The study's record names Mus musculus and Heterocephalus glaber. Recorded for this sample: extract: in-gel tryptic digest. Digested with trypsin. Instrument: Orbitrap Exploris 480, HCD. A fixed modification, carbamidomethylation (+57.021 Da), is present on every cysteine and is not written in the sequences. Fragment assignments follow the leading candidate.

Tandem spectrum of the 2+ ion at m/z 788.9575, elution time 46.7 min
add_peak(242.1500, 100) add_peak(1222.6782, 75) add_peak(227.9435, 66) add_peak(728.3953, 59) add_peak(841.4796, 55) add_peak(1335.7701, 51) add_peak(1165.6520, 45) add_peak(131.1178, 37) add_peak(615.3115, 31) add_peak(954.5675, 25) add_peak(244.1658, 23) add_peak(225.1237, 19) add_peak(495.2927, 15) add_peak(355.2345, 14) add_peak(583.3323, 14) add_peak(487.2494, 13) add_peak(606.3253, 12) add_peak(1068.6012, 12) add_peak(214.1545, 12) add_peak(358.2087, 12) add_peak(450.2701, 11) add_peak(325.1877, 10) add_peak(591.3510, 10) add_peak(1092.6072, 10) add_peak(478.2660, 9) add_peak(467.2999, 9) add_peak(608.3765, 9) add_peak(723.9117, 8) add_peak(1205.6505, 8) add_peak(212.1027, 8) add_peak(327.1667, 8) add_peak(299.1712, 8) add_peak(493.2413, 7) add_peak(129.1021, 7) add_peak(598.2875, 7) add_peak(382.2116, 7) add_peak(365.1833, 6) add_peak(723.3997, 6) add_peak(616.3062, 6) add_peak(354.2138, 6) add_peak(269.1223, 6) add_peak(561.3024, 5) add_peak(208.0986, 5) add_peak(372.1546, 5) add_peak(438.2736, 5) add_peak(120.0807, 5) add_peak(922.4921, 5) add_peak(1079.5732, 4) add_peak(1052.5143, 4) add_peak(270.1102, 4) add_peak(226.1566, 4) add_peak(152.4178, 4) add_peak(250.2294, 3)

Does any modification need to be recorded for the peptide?
No modifications to list.

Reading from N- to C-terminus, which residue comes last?
K, that is, lysine.

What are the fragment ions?
244.1658 y2 +PK
358.2087 y3 +N
487.2494 y4 +E
615.3115 y5 +Q
728.3953 y6 +L
841.4796 y7 +L
954.5675 y8 +L
1068.6012 y9 +N
1165.6520 y10 +P
583.3323 y10 2+
1222.6782 y11 +G
1335.7701 y12 +L
242.1500 b2 +LQ
355.2345 b3 +L
129.1021 y1-H2O
226.1566 y2-H2O
598.2875 y5-NH3
1205.6505 y11-NH3
225.1237 b2-NH3
606.3253 b6-NH3
214.1545 a2
212.1027 int(PN)
269.1223 int(GPN)
299.1712 int(QLG)
325.1877 int(PNL)
372.1546 int(QEN)
382.2116 int(LGPN)
438.2736 int(PNLL)

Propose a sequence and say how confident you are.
{"LQLGPNLLLQENPK": "firm, 99%"}

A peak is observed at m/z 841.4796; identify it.
Peak at m/z 841.4796, assigned y7: the last 7 residues (LLQENPK), charge 1+.

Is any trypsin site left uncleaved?
There are none.